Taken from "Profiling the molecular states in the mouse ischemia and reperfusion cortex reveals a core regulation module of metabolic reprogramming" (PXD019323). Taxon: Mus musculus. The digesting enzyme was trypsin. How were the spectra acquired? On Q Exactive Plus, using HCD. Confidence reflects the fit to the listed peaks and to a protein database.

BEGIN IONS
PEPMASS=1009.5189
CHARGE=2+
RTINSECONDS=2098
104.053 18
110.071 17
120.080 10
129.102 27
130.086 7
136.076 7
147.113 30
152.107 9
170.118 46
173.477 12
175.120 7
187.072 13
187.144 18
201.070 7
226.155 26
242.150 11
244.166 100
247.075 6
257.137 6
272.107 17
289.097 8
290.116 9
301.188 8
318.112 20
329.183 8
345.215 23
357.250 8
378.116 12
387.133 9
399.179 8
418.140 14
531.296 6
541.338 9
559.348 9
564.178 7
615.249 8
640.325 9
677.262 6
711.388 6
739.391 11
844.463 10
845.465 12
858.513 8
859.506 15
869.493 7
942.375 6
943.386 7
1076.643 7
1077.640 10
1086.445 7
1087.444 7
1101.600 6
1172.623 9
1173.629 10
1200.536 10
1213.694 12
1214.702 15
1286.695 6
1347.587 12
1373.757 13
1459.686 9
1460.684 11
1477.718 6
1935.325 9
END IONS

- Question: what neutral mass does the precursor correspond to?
  Subtract 1.00728 from the m/z and multiply the result by 2: 2017.023 Da.

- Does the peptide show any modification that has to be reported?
  Yes, report hydroxyisobutyrylation on K14.

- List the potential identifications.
  GEMMDLQHGSLFLK[+86.0368]TPK, strong

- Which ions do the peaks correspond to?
  104.05 is immonium M; 110.07 is immonium H; 120.08 is immonium F; 129.10 is y1-H2O; 130.09 is y1-NH3; 147.11 is y1; 187.07 is b2; 226.16 is y2-H2O; 244.17 is y2; 290.12 is a3; 318.11 is b3; 345.22 is y3; 378.12 is MMD internal; 541.34 is y4-H2O; 559.35 is y4; 564.18 is b5; 677.26 is b6; 942.38 is b8; 1076.64 is y9; 1077.64 is y9 iso1; 1086.45 is b10; 1087.44 is b10 iso1; 1213.69 is y10; 1214.70 is y10 iso1; 1459.69 is b13; 1460.68 is b13 iso1

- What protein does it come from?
  L-lactate dehydrogenase A chain (Ldha, P06151), residues 60 to 76.